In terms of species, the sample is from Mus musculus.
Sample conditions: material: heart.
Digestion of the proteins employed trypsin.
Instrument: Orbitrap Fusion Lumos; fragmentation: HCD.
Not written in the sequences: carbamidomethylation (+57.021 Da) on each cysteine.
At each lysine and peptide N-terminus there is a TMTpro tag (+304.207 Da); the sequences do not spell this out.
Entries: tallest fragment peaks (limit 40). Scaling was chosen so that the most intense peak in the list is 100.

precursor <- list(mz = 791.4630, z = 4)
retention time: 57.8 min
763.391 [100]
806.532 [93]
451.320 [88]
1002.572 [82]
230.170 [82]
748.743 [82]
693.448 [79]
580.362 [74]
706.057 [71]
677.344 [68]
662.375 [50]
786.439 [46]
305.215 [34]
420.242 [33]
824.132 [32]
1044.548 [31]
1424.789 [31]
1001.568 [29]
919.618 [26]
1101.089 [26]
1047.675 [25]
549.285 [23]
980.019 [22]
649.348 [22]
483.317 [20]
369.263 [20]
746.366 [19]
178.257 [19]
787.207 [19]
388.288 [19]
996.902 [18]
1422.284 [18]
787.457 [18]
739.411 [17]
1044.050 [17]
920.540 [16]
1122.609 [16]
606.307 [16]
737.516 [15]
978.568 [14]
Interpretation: KVENEDMNKDQILLEK (high, 99%)
Modifications: only the fixed ones; Formula: C114[13C]28H240N26[15N]8O42S; Monoisotopic mass: 3161.8112 Da; Backbone bonds with an ion: 9 of 15; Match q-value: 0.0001; Protein match: Septin-2 (Septin2, P42208); Protein positions: 310-325; Taxon: Mus musculus; Order not fixed by the main ion series: V2-E3, N4-D6, M7-D10
Peak identities: 305.215 -> cleaved tag; 369.263 -> b1++; 451.320 -> y1+; 483.317 -> b3++; 580.362 -> y2+; 662.375 -> b6++; 693.448 -> y3+; 706.057 -> b10+++; 737.516 -> b1+; 748.743 -> b11+++; 786.439 -> b12+++; 787.207 -> precursor-NH3++++; 787.457 -> precursor-NH3++++ isotope; 806.532 -> y4+; 824.132 -> b13+++; 919.618 -> y5+; 920.540 -> y10++; 1047.675 -> y6+; 1122.609 -> b11++